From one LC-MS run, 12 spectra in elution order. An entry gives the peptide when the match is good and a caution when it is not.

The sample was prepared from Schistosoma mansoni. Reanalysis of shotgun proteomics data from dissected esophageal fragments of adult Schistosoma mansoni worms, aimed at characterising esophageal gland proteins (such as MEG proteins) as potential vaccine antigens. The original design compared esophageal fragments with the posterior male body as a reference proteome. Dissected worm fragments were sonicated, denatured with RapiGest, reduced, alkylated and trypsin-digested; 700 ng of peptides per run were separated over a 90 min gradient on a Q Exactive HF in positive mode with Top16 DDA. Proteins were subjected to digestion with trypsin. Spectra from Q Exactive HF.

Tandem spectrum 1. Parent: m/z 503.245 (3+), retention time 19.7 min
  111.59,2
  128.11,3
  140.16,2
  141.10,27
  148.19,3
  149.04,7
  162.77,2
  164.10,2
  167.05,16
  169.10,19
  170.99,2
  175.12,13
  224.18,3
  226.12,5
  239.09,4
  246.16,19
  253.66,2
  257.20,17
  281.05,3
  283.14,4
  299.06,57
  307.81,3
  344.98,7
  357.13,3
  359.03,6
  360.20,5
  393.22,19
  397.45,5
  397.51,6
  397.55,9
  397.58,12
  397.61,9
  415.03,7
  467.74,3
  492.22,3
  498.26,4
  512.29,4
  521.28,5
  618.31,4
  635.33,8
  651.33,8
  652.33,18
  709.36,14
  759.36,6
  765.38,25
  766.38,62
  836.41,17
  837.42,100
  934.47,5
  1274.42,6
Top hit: KVNSTNDNNQFAR (90%)
What each peak is: 175.12 (y1) | 246.16 (y2) | 393.22 (y3) | 512.29 (b5-H2O) | 521.28 (y4) | 635.33 (y5) | 759.36 (b7)

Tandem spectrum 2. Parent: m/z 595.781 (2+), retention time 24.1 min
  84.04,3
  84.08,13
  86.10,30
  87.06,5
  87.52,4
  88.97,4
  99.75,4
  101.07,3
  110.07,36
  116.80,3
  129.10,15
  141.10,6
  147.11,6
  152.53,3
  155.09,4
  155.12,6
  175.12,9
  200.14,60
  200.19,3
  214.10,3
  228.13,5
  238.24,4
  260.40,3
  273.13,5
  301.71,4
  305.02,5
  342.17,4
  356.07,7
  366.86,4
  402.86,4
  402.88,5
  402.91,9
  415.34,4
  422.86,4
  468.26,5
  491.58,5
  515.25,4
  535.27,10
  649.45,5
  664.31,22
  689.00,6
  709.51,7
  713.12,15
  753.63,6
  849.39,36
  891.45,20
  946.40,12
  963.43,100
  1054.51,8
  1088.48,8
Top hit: NINGQEVTC[+57.0215]R (99%)
What each peak is: 84.04 (immonium E-H2O) | 86.10 (immonium L/I) | 87.06 (a1) | 101.07 (immonium Q) | 175.12 (y1) | 200.14 (a2) | 228.13 (b2) | 342.17 (b3) | 535.27 (y4) | 664.31 (y5) | 849.39 (y7) | 946.40 (y8-NH3) | 963.43 (y8)

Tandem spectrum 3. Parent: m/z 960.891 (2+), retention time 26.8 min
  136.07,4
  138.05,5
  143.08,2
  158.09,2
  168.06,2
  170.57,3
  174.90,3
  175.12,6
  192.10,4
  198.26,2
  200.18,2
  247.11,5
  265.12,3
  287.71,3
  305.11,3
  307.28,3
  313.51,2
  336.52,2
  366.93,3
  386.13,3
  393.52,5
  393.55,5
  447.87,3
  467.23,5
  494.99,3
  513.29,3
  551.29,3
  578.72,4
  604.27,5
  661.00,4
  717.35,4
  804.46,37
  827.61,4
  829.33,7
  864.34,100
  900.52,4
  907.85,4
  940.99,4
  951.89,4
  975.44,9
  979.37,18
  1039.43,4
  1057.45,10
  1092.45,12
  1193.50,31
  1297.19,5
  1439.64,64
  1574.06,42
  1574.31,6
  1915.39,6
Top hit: EDATSSHTIDPTC[+57.0215]GGGC[+57.0215]R (90%)
What each peak is: 158.09 (y1-NH3) | 175.12 (y1) | 829.33 (b8) | 864.34 (y8) | 951.89 (p-H2O++) | 979.37 (y9) | 1039.43 (b10-H2O) | 1057.45 (b10) | 1092.45 (y10) | 1193.50 (y11)

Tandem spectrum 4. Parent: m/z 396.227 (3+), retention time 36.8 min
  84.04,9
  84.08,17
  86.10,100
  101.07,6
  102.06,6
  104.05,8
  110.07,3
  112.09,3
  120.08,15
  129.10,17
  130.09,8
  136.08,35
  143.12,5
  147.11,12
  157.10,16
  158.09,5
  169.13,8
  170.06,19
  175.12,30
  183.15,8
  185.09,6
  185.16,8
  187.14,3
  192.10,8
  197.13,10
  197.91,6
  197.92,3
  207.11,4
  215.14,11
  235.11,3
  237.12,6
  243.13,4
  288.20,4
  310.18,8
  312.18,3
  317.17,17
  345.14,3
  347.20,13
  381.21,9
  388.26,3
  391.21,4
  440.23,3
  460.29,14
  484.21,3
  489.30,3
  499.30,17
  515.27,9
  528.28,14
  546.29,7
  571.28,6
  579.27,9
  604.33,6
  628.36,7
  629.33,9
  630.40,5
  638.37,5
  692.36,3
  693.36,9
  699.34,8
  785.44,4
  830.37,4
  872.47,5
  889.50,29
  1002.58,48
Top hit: SPLSFRPVQR (99%)
What each peak is: 84.04 (immonium Q-NH3) | 86.10 (immonium L/I) | 101.07 (immonium Q) | 112.09 (immonium R-NH3) | 120.08 (immonium F) | 157.10 (a2) | 158.09 (y1-NH3) | 169.13 (internal-PV-CO) | 175.12 (y1) | 185.09 (b2) | 197.13 (internal-PV) | 207.11 (internal-SF-CO) | 235.11 (internal-SF) | 391.21 (internal-SFR) | 499.30 (y4) | 638.37 (y5-NH3) | 872.47 (y7-NH3) | 889.50 (y7) | 1002.58 (y8)
Looks chimeric with: IELMQMQHR (3+), giving 243.13 (b2) | 312.18 (y2) | 440.23 (y3) | 571.28 (y4) | 699.34 (y5) | 830.37 (y6)

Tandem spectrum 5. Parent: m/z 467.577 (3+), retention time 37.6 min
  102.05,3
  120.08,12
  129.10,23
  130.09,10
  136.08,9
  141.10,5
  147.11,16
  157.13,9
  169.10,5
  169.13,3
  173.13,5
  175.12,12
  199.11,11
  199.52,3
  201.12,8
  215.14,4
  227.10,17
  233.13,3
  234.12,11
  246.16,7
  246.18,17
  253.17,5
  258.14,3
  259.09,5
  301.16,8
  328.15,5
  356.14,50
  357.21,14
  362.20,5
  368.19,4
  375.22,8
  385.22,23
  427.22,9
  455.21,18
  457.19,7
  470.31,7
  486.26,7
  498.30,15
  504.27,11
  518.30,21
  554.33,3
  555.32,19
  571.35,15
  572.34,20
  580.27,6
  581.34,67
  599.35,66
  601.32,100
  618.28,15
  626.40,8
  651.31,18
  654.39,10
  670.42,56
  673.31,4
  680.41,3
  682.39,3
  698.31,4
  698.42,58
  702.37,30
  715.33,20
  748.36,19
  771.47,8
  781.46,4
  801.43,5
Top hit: KIEFPAPNEEAR (90%)
What each peak is: 102.05 (immonium E) | 120.08 (immonium F) | 175.12 (y1) | 246.16 (y2) | 518.30 (b4) | 580.27 (y10++) | 618.28 (y5) | 698.31 (y6-NH3) | 715.33 (y6)
Looks chimeric with: IRDLTVTPEEVK (3+), giving 147.11 (y1) | 246.18 (y2) | 375.22 (y3) | 385.22 (b3) | 498.30 (b4) | 599.35 (b5) | 601.32 (y5) | 698.42 (b6) | 702.37 (y6) | 801.43 (y7)

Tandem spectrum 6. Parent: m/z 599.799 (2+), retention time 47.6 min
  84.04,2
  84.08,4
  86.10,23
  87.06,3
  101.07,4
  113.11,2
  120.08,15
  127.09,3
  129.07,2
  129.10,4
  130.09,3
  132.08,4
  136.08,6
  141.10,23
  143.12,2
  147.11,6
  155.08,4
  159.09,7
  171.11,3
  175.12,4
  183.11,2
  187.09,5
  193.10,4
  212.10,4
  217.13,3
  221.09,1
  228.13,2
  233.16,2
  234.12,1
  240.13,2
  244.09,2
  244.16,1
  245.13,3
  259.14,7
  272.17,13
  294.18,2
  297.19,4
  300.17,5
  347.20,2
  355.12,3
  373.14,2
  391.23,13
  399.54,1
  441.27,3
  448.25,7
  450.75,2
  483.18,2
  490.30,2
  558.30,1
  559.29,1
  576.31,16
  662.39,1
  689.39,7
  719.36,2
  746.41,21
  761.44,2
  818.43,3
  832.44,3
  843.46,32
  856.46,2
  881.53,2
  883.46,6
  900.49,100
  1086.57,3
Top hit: GANFM[+15.9949]TAVPFK (90%)
What each peak is: 84.08 (immonium K-NH3) | 87.06 (immonium N) | 101.07 (a2) | 120.08 (immonium F) | 129.07 (b2) | 129.10 (y1-H2O) | 130.09 (y1-NH3) | 147.11 (y1) | 294.18 (y2) | 391.23 (y3) | 490.30 (y4) | 662.39 (y6)
Looks chimeric with: LWGPGLQTATR (2+), giving 175.12 (y1) | 300.17 (b2) | 347.20 (y3) | 448.25 (y4) | 576.31 (y5) | 689.39 (y6) | 746.41 (y7) | 843.46 (y8) | 900.49 (y9) | 1086.57 (y10)

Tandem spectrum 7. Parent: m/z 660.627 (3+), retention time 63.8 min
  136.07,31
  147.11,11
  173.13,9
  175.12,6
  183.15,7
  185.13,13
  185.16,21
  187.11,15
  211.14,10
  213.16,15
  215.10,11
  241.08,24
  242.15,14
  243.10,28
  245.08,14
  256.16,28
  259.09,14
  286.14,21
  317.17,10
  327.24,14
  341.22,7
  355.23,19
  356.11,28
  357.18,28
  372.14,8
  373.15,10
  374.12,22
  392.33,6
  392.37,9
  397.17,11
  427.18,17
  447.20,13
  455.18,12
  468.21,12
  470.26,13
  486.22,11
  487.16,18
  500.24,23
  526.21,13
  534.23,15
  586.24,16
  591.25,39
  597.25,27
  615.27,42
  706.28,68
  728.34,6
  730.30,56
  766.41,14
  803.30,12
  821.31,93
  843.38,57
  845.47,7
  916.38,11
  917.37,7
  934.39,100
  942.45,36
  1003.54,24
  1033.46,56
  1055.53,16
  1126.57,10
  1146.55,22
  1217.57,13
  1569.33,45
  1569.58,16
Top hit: [+42.0106]-ADEEVQALVVDNGSGM[+15.9949]C[+57.0215]K (60%)
What each peak is: 147.11 (y1) | 447.20 (y4-CH4SO) | 487.16 (b4) | 534.23 (y5-CH4SO) | 586.24 (b5) | 591.25 (y6-CH4SO)

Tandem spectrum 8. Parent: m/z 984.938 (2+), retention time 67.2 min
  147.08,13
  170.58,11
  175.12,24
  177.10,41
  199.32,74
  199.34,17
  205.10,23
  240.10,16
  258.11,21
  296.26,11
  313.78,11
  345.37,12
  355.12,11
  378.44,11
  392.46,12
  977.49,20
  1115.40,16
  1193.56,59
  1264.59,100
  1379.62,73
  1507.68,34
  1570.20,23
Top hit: GFEQQDASEC[+57.0215]WTELIR (90%)
What each peak is: 175.12 (y1) | 177.10 (a2) | 205.10 (b2) | 240.10 (internal-EQ-H2O) | 258.11 (internal-EQ) | 977.49 (y7) | 1193.56 (y9) | 1264.59 (y10) | 1379.62 (y11) | 1507.68 (y12)

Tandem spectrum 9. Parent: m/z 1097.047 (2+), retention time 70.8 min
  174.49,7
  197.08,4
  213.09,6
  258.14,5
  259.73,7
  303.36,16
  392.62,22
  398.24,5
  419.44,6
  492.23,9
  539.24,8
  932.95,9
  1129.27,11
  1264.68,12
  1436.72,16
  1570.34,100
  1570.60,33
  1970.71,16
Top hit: TVSGPDTVGDLGFTQLISEEK (60%)
What each peak is: 258.14 (y2-H2O) | 492.23 (y4) | 539.24 (b6-H2O) | 1264.68 (y11) | 1436.72 (y13)

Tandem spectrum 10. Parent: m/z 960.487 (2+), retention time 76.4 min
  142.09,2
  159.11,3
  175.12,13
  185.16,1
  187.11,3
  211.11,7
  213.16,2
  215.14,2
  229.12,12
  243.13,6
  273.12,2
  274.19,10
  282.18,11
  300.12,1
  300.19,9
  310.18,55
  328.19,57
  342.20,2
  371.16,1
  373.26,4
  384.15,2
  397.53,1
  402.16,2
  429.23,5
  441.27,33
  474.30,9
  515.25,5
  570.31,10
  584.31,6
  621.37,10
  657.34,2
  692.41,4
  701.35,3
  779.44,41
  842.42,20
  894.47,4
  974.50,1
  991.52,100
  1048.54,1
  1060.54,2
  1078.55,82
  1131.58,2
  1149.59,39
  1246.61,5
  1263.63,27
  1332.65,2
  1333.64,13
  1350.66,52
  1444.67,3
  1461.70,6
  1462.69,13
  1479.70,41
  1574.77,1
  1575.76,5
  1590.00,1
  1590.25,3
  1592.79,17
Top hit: [+42.0106]-VSVIESNASPDSAFTVVR (99%)
What each peak is: 142.09 (b1) | 159.11 (internal-SV-CO) | 175.12 (y1) | 185.16 (internal-VI-CO) | 187.11 (internal-SV) | 211.11 (b2-H2O) | 213.16 (internal-VI) | 215.14 (internal-IE-CO) | 229.12 (b2) | 243.13 (internal-IE) | 273.12 (internal-SNA) | 274.19 (y2) | 300.12 (internal-SPD) | 300.19 (a3) | 310.18 (b3-H2O) | 328.19 (b3) | 342.20 (internal-VIE) | 371.16 (internal-ASPD) | 373.26 (y3) | 402.16 (internal-ESNA) | 429.23 (internal-SVIE) | 441.27 (b4) | 474.30 (y4) | 570.31 (b5) | 621.37 (y5) | 657.34 (b6) | 692.41 (y6) | 779.44 (y7) | 842.42 (b8) | 894.47 (y8) | 974.50 (y9-NH3) | 991.52 (y9) | 1060.54 (y10-H2O) | 1078.55 (y10) | 1131.58 (y11-H2O) | 1149.59 (y11) | 1246.61 (y12-NH3) | 1263.63 (y12) | 1332.65 (y13-H2O) | 1333.64 (y13-NH3) | 1350.66 (y13) | 1461.70 (y14-H2O) | 1462.69 (y14-NH3) | 1479.70 (y14) | 1574.77 (y15-H2O) | 1575.76 (y15-NH3) | 1592.79 (y15)

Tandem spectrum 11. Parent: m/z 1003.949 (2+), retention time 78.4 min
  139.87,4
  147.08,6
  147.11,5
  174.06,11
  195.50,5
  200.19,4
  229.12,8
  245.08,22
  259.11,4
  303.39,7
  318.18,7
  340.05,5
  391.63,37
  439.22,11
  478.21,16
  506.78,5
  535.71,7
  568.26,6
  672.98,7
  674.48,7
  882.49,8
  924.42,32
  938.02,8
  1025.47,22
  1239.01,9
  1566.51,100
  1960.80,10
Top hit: [-17.0265]-QVLDEDGELTGFELC[+57.0215]GNK (90%)
What each peak is: 147.11 (y1) | 318.18 (y3) | 439.22 (b4) | 478.21 (y4) | 568.26 (b5) | 924.42 (y8) | 1025.47 (y9)

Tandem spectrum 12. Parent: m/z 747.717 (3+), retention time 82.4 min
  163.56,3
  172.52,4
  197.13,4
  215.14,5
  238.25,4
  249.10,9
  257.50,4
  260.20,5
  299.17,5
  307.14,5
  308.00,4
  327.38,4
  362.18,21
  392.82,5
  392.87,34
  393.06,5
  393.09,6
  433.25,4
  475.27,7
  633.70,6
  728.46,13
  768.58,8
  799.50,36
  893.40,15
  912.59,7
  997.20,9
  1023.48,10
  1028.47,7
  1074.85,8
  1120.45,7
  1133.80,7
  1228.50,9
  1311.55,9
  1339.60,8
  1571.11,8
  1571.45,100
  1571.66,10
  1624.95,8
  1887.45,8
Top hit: [-17.0265]-QHLLSSEDYGDTLAAVQGLLK (90%)
What each peak is: 249.10 (b2) | 260.20 (y2) | 299.17 (internal-AVQ) | 362.18 (b3) | 475.27 (b4) | 728.46 (y7) | 799.50 (y8) | 893.40 (b8) | 912.59 (y9) | 1228.50 (b11) | 1311.55 (b12-H2O)